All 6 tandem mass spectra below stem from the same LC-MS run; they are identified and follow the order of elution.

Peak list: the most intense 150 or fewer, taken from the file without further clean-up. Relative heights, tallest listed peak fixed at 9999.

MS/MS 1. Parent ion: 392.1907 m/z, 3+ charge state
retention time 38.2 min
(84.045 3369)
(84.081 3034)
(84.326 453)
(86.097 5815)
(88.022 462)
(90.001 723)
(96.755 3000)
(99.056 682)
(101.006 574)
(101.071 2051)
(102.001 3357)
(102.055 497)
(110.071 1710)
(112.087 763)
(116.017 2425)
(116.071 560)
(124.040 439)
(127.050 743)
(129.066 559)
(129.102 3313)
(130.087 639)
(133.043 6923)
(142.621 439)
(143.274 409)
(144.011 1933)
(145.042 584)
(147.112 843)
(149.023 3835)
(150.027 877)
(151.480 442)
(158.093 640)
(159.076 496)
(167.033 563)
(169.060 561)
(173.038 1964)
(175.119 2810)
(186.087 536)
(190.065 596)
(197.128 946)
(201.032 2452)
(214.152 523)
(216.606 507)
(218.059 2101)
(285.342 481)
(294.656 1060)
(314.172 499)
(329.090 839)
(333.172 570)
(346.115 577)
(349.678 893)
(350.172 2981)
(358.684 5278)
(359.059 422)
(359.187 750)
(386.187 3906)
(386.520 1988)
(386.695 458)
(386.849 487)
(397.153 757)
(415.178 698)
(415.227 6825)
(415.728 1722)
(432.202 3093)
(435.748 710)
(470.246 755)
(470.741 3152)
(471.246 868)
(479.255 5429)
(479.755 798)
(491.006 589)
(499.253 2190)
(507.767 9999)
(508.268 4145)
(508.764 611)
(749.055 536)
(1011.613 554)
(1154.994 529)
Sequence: C[Carbamidomethyl]GQLQRPC[Carbamidomethyl]R
Conf.: near certain
Calculated monoisotopic mass: 1173.5495 Da
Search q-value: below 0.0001
Order taken from the database: P7-C8
Fragment ions: y8++ = 507.767, a1 = 133.043, y6++ = 415.227, Imm-L/I = 86.097, y7++ = 479.255, y5++ = 358.684, y8++ 13C = 508.268, p-H2O+++ = 386.187, Imm-Q-NH3 = 84.045, y7-NH3++ = 470.741, y3 = 432.202, y5-NH3++ = 350.172, y1 = 175.119, y8-NH3++ = 499.253, b2 = 218.059, Imm-Q = 101.071, p-H2O+++ 13C = 386.520, y6++ 13C = 415.728, y4++ = 294.656, y7-NH3++ 13C = 471.246, b3-NH3 = 329.090, y7++ 13C = 479.755, Imm-R-NH3 = 112.087, y5++ 13C = 359.187, y3-NH3 = 415.178, y1-NH3 = 158.093, a2 = 190.065, b3 = 346.115, int. GQ = 186.087, y3++ = 216.606

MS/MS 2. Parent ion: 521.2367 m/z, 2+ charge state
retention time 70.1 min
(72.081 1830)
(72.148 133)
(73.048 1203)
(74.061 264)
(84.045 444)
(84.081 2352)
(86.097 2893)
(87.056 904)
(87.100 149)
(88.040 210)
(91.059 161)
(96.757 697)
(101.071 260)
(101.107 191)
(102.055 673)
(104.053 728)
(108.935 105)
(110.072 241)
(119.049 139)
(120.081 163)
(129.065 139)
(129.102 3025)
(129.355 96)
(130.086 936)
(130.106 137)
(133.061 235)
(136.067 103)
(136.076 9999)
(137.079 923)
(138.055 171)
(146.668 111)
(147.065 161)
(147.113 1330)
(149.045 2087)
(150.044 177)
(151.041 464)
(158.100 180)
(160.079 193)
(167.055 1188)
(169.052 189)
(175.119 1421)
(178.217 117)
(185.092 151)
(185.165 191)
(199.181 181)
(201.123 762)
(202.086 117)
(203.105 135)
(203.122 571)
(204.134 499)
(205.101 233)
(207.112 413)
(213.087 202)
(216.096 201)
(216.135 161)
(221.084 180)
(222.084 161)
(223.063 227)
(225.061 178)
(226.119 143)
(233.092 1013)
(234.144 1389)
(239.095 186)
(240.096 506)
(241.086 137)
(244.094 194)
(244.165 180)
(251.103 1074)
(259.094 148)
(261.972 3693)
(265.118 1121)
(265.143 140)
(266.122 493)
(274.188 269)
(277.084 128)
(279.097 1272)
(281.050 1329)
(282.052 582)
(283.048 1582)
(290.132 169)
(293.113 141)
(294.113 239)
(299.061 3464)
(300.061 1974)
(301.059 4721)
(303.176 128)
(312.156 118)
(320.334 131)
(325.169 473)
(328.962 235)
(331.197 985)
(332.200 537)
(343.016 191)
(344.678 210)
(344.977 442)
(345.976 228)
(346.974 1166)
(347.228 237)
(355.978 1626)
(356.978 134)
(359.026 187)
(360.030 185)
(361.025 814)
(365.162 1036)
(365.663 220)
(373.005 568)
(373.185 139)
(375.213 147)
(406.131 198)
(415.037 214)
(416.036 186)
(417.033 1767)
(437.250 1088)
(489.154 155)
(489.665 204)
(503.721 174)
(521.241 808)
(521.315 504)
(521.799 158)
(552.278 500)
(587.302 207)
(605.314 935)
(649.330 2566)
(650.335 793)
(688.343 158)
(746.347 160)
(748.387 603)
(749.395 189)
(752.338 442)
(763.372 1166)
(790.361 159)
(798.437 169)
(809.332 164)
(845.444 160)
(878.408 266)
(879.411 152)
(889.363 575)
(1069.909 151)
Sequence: YDNPDYVR
Conf.: near certain
Calculated monoisotopic mass: 1040.4563 Da
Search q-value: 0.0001
Order taken from the database: none
Fragment ions: Imm-Y = 136.076, y5 = 649.330, Imm-V = 72.081, y1 = 175.119, b2 = 279.097, y6 = 763.372, y3 = 437.250, a2 = 251.103, Imm-Y 13C = 137.079, Imm-N = 87.056, y5 13C = 650.335, y4 = 552.278, y5++ = 325.169, y2 = 274.188, y7 = 878.408, Imm-D = 88.040, y6-NH3 = 746.347, y7 13C = 879.411, y6-H2O++ = 373.185

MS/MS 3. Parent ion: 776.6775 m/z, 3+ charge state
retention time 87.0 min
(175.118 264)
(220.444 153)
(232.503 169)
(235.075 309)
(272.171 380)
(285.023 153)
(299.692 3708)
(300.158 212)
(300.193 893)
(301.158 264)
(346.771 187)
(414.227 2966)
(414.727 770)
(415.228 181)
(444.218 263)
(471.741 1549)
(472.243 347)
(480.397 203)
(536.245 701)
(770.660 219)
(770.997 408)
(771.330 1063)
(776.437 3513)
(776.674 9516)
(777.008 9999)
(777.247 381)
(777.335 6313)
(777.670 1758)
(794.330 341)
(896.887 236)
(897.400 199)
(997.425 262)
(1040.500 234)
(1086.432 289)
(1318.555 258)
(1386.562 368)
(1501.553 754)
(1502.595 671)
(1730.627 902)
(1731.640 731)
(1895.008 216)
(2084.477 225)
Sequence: RYTDEEYENADDGGDIGRPR
Conf.: very likely
Calculated monoisotopic mass: 2327.0050 Da
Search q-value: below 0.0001
Order taken from the database: R1-D4, Y7-E8, N9-D11, G13-D15, I16-R18
Fragment ions: p+++ 13C = 777.008, p+++ = 776.674, p+++ 13C2 = 777.335, y5++ = 299.692, y8++ = 414.227, p+++ 13C3 = 777.670, y9++ = 471.741, p-NH3+++ 13C = 771.330, b15 = 1730.627, y5++ 13C = 300.193, y8++ 13C = 414.727, b15 13C = 1731.640, b4 = 536.245, p-NH3+++ = 770.997, y2 = 272.171, y9++ 13C = 472.243, b6 = 794.330, b8 = 1086.432, y1 = 175.118, y16++ = 896.887, y8++ 13C2 = 415.228

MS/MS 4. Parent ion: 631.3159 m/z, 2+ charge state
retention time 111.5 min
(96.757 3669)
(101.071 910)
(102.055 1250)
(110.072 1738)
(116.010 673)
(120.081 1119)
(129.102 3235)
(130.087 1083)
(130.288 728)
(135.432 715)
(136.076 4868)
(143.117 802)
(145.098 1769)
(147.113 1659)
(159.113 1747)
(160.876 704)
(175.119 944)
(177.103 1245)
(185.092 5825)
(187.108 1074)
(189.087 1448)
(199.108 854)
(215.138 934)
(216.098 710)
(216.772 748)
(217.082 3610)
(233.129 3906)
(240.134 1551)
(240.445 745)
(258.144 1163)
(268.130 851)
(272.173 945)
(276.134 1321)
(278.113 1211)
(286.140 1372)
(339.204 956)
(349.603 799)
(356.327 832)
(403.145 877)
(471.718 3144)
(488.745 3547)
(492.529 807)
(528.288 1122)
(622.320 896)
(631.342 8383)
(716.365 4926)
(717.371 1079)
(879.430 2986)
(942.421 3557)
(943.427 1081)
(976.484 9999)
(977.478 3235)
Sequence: [Acetyl]-AATPYTSQQPR
Conf.: very likely
Calculated monoisotopic mass: 1260.6099 Da
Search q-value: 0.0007
Order taken from the database: A1-A2, T6-S7
Fragment ions: y8 = 976.484, b2 = 185.092, y6 = 716.365, Imm-Y = 136.076, y8++ = 488.745, y7 = 879.430, int. TS = 189.087, b3 = 286.140, a3 = 258.144, y4 = 528.288, y6 13C = 717.371, y2 = 272.173, y1 = 175.119, Imm-Q = 101.071, int. TP = 199.108, b3-H2O = 268.130, int. SQ = 216.098

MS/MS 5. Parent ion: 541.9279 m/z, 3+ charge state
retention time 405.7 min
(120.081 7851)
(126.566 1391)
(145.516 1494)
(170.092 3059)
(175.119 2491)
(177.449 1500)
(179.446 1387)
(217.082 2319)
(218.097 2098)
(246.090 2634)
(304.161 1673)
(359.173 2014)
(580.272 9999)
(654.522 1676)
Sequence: NMISEIENIFEER
Conf.: very likely
Calculated monoisotopic mass: 1622.7610 Da
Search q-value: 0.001
Order taken from the database: N1-M2, S4-I9, F10-E11
Fragment ions: y4 = 580.272, Imm-F = 120.081, b2 = 246.090, y1 = 175.119, int. SE = 217.082, a2 = 218.097, b3 = 359.173, y2 = 304.161

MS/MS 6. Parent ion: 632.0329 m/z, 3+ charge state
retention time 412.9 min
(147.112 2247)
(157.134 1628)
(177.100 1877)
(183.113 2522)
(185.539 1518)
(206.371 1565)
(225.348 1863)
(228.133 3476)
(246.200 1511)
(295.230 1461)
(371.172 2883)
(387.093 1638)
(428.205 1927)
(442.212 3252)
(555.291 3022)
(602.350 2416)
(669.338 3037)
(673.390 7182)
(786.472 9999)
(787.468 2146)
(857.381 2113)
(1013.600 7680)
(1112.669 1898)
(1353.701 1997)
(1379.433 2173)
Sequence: LNPIC[Carbamidomethyl]AIVGGILAQDVIK
Conf.: very likely
Calculated monoisotopic mass: 1893.0758 Da
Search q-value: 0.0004
Order taken from the database: L1-N2, P3-A6, G9-I11, Q14-I17
Fragment ions: y7 = 786.472, y10 = 1013.600, y6 = 673.390, b2 = 228.133, int. PIC[Carbamidomethyl]A = 442.212, b6 = 669.338, int. PIC[Carbamidomethyl] = 371.172, y5 = 602.350, y1 = 147.112, y11 = 1112.669

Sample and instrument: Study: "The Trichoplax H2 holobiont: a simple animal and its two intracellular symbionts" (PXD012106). Species sampled: Trichoplax sp. H2. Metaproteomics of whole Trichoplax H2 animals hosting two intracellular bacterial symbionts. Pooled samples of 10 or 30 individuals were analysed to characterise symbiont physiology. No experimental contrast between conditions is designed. The sample: material: whole animals. Peptides were generated by digestion with trypsin. Tandem mass spectra were obtained on Q Exactive by means of HCD fragmentation.